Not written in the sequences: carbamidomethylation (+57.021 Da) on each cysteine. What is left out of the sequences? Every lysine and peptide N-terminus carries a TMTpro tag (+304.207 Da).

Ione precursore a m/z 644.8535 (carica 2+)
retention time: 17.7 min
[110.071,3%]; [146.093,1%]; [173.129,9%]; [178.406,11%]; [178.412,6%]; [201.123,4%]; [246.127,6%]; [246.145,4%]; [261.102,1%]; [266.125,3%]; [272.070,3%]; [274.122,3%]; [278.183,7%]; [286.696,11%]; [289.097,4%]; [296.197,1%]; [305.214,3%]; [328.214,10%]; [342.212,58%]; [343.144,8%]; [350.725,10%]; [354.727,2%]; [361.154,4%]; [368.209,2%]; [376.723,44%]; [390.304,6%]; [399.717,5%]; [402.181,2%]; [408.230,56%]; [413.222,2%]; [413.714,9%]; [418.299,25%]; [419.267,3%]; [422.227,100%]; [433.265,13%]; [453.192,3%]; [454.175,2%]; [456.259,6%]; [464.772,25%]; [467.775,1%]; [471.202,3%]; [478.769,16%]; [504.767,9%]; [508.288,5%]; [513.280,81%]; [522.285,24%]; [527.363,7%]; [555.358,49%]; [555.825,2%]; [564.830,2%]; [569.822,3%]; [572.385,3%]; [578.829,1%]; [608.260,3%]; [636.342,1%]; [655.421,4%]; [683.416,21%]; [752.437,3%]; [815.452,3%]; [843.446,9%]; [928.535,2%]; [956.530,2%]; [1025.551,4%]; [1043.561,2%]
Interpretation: IHQCISIN 99%
Chemical formula: C49[13C]7H94N14[15N]2O16S
Calculated mass: 1287.6930 Da
Precursor error: -0.4 ppm
Matched intensity: 58%
Bonds covered: 7 of 7
Protein match: Eukaryotic translation initiation factor 3 subunit E (EIF3E, P60228)
Observed mass: 1287.692 Da
Cleavage: one end was not made by the enzyme
Stretches of unproven order: none
Identified fragments:
[110.071,3%] "immonium H"; [146.093,1%] "unassigned"; [173.129,9%] "internal-IS-CO"; [178.406,11%] "unassigned"; [178.412,6%] "unassigned"; [201.123,4%] "internal-IS"; [246.127,6%] "internal-CI-CO"; [246.145,4%] "y2+"; [261.102,1%] "internal-QC-CO"; [266.125,3%] "internal-HQ"; [272.070,3%] "unassigned"; [274.122,3%] "internal-CI"; [278.183,7%] "unassigned"; [286.696,11%] "unassigned"; [289.097,4%] "internal-QC"; [296.197,1%] "unassigned"; [305.214,3%] "intact tag"; [328.214,10%] "unassigned"; [342.212,58%] "unassigned"; [343.144,8%] "internal-CIS-H2O"; [350.725,10%] "unassigned"; [354.727,2%] "unassigned"; [361.154,4%] "internal-CIS"; [368.209,2%] "unassigned"; [376.723,44%] "unassigned"; [390.304,6%] "a1+"; [399.717,5%] "unassigned"; [402.181,2%] "internal-QCI"; [408.230,56%] "unassigned"; [413.222,2%] "b4-H2O++"; [413.714,9%] "b4-NH3++"; [418.299,25%] "b1+"; [419.267,3%] "unassigned"; [422.227,100%] "b4++"; [433.265,13%] "unassigned"; [453.192,3%] "unassigned"; [454.175,2%] "unassigned"; [456.259,6%] "unassigned"; [464.772,25%] "unassigned"; [467.775,1%] "unassigned"; [471.202,3%] "unassigned"; [478.769,16%] "b5++"; [504.767,9%] "unassigned"; [508.288,5%] "unassigned"; [513.280,81%] "b6-H2O++"; [522.285,24%] "b6++"; [527.363,7%] "a2+"; [555.358,49%] "b2+"; [555.825,2%] "unassigned"; [564.830,2%] "unassigned"; [569.822,3%] "b7-H2O++"; [572.385,3%] "unassigned"; [578.829,1%] "b7++"; [608.260,3%] "unassigned"; [636.342,1%] "prec-NH3++"; [655.421,4%] "a3+"; [683.416,21%] "b3+"; [752.437,3%] "unassigned"; [815.452,3%] "a4+"; [843.446,9%] "b4+"; [928.535,2%] "a5+"; [956.530,2%] "b5+"; [1025.551,4%] "b6-H2O+"; [1043.561,2%] "b6+"

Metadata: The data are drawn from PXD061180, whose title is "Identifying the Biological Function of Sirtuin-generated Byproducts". Species sampled: Homo sapiens. Sample conditions: strain: HCT116; material: cell lysate; extract: soluble fraction after 48-58 °C heat gradient; multiplexed treatments: water control, O-acetyl-ADP-ribose, ADP-ribose, nicotinamide, NAD, AMP (1 mM each). The protease used was trypsin. The peptide ions were fragmented by HCD; the mass spectrometer was Orbitrap Fusion Lumos.